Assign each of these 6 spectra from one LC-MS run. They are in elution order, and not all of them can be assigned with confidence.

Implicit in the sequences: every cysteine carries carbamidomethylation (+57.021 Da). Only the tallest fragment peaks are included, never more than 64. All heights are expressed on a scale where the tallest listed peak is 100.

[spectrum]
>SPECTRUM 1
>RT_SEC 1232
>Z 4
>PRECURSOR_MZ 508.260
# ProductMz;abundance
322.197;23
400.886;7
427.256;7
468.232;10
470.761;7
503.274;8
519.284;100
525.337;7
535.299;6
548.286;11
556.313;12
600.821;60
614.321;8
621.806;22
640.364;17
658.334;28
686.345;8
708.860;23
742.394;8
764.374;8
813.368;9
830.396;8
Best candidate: KDLEQTDYPVRHPEFR (90%)
Monoisotopic mass: 2029.0017 Da; Matched intensity: 68%; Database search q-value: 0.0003; Measured neutral mass: 2029.011 Da
Identified fragments:
| m/z | ion |
|---|---|
| 400.886 | y9^3 |
| 470.761 | y7^2 |
| 519.284 | y8^2 |
| 548.286 | y4 |
| 600.821 | y9^2 |
| 614.321 | b5 |
| 658.334 | y10^2 |
| 708.860 | y11^2 |
| 764.374 | y12-NH3^2 |
| 813.368 | b7-NH3 |
| 830.396 | b7 |

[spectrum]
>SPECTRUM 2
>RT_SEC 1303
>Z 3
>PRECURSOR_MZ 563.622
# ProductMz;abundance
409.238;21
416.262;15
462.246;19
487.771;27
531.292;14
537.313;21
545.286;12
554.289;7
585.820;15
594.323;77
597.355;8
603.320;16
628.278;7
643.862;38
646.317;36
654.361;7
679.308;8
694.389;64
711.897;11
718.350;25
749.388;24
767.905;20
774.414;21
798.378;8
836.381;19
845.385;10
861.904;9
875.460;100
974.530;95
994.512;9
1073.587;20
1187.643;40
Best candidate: DGETVNVVTKDDIQR (99%)
Monoisotopic mass: 1687.8377 Da; Matched intensity: 68%; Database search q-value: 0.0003; Measured neutral mass: 1687.844 Da
Identified fragments:
| m/z | ion |
|---|---|
| 416.262 | y3 |
| 487.771 | y8^2 |
| 531.292 | y4 |
| 585.820 | y10-NH3^2 |
| 594.323 | y10^2 |
| 643.862 | y11^2 |
| 646.317 | y5 |
| 694.389 | y12^2 |
| 774.414 | y6 |
| 875.460 | y7 |
| 974.530 | y8 |
| 1073.587 | y9 |
| 1187.643 | y10 |

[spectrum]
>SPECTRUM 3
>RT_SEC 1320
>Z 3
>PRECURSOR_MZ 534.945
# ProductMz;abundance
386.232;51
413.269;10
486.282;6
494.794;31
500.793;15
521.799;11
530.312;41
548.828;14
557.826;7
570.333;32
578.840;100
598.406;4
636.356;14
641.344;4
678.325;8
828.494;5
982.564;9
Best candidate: [-17.0265]-QGYDPAYGARPLRR (90%)
Monoisotopic mass: 1601.8063 Da; Matched intensity: 68%; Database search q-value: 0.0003; Measured neutral mass: 1601.813 Da
Identified fragments:
| m/z | ion |
|---|---|
| 413.269 | y7^2 |
| 486.282 | y8-NH3^2 |
| 494.794 | y8^2 |
| 521.799 | y9-NH3^2 |
| 530.312 | y9^2 |
| 570.333 | y10-NH3^2 |
| 578.840 | y10^2 |
| 636.356 | y11^2 |

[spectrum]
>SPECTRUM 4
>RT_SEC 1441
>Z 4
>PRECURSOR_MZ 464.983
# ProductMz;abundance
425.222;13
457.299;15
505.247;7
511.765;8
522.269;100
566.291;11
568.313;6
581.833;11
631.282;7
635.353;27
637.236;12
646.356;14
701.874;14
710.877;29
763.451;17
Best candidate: SDSFEEKDGVKLPSYR (90%)
Monoisotopic mass: 1855.8952 Da; Matched intensity: 75%; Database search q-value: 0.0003; Measured neutral mass: 1855.903 Da
Identified fragments:
| m/z | ion |
|---|---|
| 505.247 | y4-NH3 |
| 522.269 | y4 |
| 581.833 | y10^2 |
| 635.353 | y5 |
| 646.356 | y11^2 |
| 701.874 | y12-H2O^2 |
| 710.877 | y12^2 |
| 763.451 | y6 |

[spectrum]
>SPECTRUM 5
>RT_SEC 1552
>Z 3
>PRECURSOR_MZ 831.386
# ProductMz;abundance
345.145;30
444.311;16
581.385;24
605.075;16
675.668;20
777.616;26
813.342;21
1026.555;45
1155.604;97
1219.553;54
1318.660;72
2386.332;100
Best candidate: VNLDSGCNENAYETTNEHALIK (60%)
Measured neutral mass: 2491.136 Da
Identified fragments:
| m/z | ion |
|---|---|
| 444.311 | y4 |
| 581.385 | y5 |
| 1026.555 | y9 |
| 1155.604 | y10 |
| 1318.660 | y11 |

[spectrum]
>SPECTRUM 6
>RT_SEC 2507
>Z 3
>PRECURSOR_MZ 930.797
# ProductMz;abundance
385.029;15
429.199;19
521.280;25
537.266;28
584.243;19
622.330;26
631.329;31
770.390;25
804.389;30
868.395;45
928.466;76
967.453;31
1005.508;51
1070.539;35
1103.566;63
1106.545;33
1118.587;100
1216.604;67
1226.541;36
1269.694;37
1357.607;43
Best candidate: LKDSQNTFALLTTFNEVDMTNLM[+15.9949]K (85%)
Monoisotopic mass: 2789.3616 Da; Matched intensity: 38%; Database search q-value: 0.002; Measured neutral mass: 2789.369 Da
Identified fragments:
| m/z | ion |
|---|---|
| 521.280 | y4 |
| 622.330 | y5 |
| 868.395 | y7 |
| 967.453 | y8 |
| 1005.508 | b9 |
| 1118.587 | b10 |
| 1357.607 | y11 |

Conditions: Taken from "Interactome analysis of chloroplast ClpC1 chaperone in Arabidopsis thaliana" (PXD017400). Source species: Arabidopsis thaliana. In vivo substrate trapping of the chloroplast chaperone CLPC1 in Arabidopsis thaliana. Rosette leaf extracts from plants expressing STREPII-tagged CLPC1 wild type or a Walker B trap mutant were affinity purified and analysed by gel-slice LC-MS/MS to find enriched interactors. For digestion, trypsin was used. Note that the instrument was Q Exactive.